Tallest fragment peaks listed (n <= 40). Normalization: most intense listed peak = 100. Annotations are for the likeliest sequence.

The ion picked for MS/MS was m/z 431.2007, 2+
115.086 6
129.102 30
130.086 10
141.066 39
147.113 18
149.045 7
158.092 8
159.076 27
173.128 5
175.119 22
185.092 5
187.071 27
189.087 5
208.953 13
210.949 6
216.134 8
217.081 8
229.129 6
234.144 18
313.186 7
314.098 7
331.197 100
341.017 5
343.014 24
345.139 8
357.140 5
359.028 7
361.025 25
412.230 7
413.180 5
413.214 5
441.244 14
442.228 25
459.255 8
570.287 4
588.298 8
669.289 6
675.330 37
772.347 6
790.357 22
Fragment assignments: 129.102: y1-H2O, 130.086: y1-NH3, 147.113: y1, 159.076: a2, 185.092: int. PS, 187.071: b2, 189.087: int. SE-CO, 216.134: y2-H2O, 217.081: int. SE, 234.144: y2, 313.186: y3-H2O, 331.197: y3, 345.139: int. SEQ, 441.244: y4-H2O, 442.228: y4-NH3, 459.255: y4, 570.287: y5-H2O, 588.298: y5, 675.330: y6, 772.347: y7-H2O, 790.357: y7
Best match: ADSEQPSK
Confidence: 99%
Formula: C34H56N10O16; Monoisotopic mass: 860.3876 Da; Precursor error: -0.8 ppm; Cleavages seen: 7 of 7; Protein: Deoxynucleoside triphosphate triphosphohydrolase SAMHD1 (SAMHD1, Q9Y3Z3); Precursor neutral mass: 860.387 Da

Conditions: Organism of origin: Homo sapiens. Experimental condition: clinical group: histologically normal; time: adult; material: CD8+ T cells; extract: SDS-PAGE gel protein fractionation; method: gel fractionation, LTQ Orbitrap Elite; fraction: 14. Digestion: trypsin. Fragmentation by HCD.